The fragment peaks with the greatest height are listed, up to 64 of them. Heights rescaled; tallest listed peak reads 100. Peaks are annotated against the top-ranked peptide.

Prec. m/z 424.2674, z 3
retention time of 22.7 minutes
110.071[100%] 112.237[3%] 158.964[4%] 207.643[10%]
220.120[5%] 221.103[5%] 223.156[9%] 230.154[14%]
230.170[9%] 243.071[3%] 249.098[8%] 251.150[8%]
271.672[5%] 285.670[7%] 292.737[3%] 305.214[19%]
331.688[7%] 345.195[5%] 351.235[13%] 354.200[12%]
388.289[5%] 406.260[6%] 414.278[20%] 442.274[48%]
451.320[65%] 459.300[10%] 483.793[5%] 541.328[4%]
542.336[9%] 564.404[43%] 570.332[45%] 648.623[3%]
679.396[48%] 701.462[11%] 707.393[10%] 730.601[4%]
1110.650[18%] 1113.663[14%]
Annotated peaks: {"451.320": "y1 +K[+304.2071]", "564.404": "y2 +L", "701.462": "y3 +H", "351.235": "y3^2", "570.332": "b5", "707.393": "b6 +H", "354.200": "b6^2", "345.195": "b6-H2O^2", "542.336": "a5", "679.396": "a6", "223.156": "HL-CO internal", "251.150": "HL internal", "110.071": "immonium H", "305.214": "intact tag"}
Peptide: [+42.0106]-MALIVHLK[+304.2071] [90%]
PTMs: acetylation on the N-terminus and a TMTpro tag on K8 | Molecular formula: C53[13C]7H104N12[15N]2O13S | Theoretical neutral mass: 1269.7804 Da | Precursor mass error: +0.0 ppm | Share of listed intensity explained: 64% | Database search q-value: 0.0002 | Residues the ladder does not order: M1-V5

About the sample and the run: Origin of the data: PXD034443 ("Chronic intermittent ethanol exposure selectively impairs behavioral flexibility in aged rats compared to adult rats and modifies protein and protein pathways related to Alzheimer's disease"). Organism: Rattus norvegicus. The sample: material: hippocampus; time: aged (70 weeks old at start); tmt mix: ethanol gavage and water gavage rats; fraction: 8. Proteins were cut into peptides with trypsin. MS/MS acquired on Q Exactive HF.